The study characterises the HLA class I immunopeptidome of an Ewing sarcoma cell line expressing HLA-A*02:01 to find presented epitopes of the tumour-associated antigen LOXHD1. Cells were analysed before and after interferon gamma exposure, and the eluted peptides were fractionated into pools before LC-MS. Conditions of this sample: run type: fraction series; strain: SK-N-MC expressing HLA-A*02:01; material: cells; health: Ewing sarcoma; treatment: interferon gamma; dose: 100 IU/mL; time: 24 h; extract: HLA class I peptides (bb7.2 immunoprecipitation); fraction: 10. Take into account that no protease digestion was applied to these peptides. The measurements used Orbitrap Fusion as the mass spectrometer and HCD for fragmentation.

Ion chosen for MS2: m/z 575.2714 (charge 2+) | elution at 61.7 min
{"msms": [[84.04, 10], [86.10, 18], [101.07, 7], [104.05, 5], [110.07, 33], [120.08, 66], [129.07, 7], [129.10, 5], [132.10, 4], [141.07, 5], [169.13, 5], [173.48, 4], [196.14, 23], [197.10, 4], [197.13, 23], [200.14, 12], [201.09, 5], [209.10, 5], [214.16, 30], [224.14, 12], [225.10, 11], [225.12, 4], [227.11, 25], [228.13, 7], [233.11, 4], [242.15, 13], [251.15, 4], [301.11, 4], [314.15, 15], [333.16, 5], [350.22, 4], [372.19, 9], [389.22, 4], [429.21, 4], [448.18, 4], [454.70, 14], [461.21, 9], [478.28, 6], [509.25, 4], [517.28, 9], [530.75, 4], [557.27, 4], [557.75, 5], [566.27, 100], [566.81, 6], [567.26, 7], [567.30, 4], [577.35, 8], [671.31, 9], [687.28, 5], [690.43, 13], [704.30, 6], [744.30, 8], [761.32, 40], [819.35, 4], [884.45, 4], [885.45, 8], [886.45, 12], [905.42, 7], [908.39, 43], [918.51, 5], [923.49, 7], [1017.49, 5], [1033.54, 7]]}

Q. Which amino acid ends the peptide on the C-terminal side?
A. Alanine [A].

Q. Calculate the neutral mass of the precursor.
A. 1148.528 Da [(m/z − 1.00728) × 2].

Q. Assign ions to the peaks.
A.
mz,ion
227.11,y2
314.15,y3
461.21,y4
704.30,y6
761.32,y7
908.39,y8
454.70,y8++
242.15,b2
389.22,b3
530.75,b9++
209.10,y2-H2O
687.28,y6-NH3
744.30,y7-NH3
224.14,b2-H2O
225.12,b2-NH3
372.19,b3-NH3
429.21,b4-NH3
557.27,b5-NH3
671.31,b6-H2O
905.42,b8-H2O
101.07,a1
214.16,a2
566.27,prec-H2O++
197.10,internal SH-CO
225.10,internal SH
301.11,internal GQD
333.16,internal FGQ
448.18,internal FGQD
84.04,imm(Q-NH3)
86.10,imm(L/I)
110.07,imm(H)
120.08,imm(F)

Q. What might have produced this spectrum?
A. QLFGQDFSHA - 0.99
Looks chimeric with: NIIHVIGGNDV, 2+, precursor 575.82. Ions: b2 228.13, y2 233.11, b4 478.28, b5 577.35, b6 690.43, b9 918.51, y9 923.49, b10 1033.54